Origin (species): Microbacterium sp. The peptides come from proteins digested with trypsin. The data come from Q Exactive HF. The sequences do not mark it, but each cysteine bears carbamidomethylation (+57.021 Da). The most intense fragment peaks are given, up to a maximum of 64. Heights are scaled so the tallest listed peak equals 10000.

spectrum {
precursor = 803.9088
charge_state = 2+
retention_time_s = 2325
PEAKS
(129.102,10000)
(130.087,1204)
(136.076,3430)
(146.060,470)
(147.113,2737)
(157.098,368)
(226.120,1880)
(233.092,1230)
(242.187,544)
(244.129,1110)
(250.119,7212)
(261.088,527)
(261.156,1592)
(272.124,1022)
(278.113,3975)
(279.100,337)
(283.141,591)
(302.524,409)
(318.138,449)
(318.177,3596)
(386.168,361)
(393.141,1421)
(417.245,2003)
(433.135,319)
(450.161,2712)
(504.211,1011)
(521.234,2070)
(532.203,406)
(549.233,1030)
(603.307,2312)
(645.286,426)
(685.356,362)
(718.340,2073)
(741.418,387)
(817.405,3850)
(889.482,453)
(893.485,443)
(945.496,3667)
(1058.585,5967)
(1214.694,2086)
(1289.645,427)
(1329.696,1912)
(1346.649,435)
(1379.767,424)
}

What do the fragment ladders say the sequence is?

The neutral mass calculated from the precursor m/z 803.9088 and charge 2+ is 1605.803 Da.

Series: y; read from: C-terminus; start: water plus a proton (19.018):
y1 147.113: +128.095 = K
y2 261.156: +114.043 = N
y3 318.177: +57.021 = G
y4 417.245: +99.068 = V
y 603.307: +186.062 = a gap consistent with W, or A + D, or E + G
y 718.340: +115.033 = D
y 817.405: +99.065 = V
y 945.496: +128.091 = K
y 1058.585: +113.089 = L/I
y 1214.694: +156.109 = a gap consistent with R, or G + V
Last y -> MH+ (whole peptide): 392.12 = residues not identified by this step

The b series is read from the N-terminus and starts from a proton (1.007):
b2 278.113: +277.106 = a gap consistent with N + Y
b3 393.141: +115.028 = D
b4 450.161: +57.020 = G
b5 549.233: +99.072 = V
b 889.482: +340.249 = residues not identified by this step
b 1289.645: +400.163 = residues not identified by this step
b 1346.649: +57.004 = G
Gap from the last b ion to MH+ - H2O: 242.15 = a gap consistent with K + N

Reading, N- to C-terminus: <gap 277.106>DGVLKVD<gap 186.062>VGNK (unresolved stretches are given as masses). Mass does not tell L from I, so L stands for either.

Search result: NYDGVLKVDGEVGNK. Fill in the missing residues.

- NY: calculated 277.106, observed 277.106
- GE: calculated 186.064, observed 186.062
The whole peptide comes to 1605.800 Da, against 1605.803 measured.

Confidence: 99%
Annotated peaks:
  147.113 y1
  261.156 y2
  318.177 y3
  417.245 y4
  603.307 y6
  718.340 y7
  817.405 y8
  945.496 y9
  1058.585 y10
  1214.694 y12
  1329.696 y13
  278.113 b2
  393.141 b3
  450.161 b4
  549.233 b5
  889.482 b8
  1289.645 b12
  1346.649 b13
  129.102 y1-H2O
  130.087 y1-NH3
  244.129 y2-NH3
  261.088 b2-NH3
  433.135 b4-NH3
  532.203 b5-NH3
  645.286 b6-NH3
  250.119 a2
  521.234 a5
  157.098 int GV
  242.187 int LK
  272.124 int DGV
  279.100 int YD
  136.076 imm. Y